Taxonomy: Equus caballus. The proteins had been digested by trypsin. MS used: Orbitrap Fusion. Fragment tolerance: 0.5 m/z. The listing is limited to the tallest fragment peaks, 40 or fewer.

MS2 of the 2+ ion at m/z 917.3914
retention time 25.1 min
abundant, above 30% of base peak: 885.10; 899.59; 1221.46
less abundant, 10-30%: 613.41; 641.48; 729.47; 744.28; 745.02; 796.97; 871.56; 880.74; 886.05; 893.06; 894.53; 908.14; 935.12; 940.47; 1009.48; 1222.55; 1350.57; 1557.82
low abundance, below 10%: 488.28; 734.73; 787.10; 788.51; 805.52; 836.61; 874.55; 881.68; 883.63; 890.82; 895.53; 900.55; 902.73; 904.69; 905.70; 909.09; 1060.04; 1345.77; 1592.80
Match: IQLEEPDDPDDDYGGR (prob. 90%)
Calculated mass: 1832.7701 Da
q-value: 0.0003
Protein match: Calpain-1 catalytic subunit (CAPN1, A0A9L0T9Z7)
Location: 413-428
Taxon: Equus caballus
Order not shown by the fragments: I1-Q2, L3-E4, P6-D7, P9-R16
Assignments:
- y(8), 894.53
- y(9), 1009.48
- y(11), 1221.46
- y(12), 1350.57
- y(14), 1592.80
- y(14)^2, 796.97
- b(5), 613.41
- b(8), 940.47
- y(8)+i, 895.53
- y(11)+i, 1222.55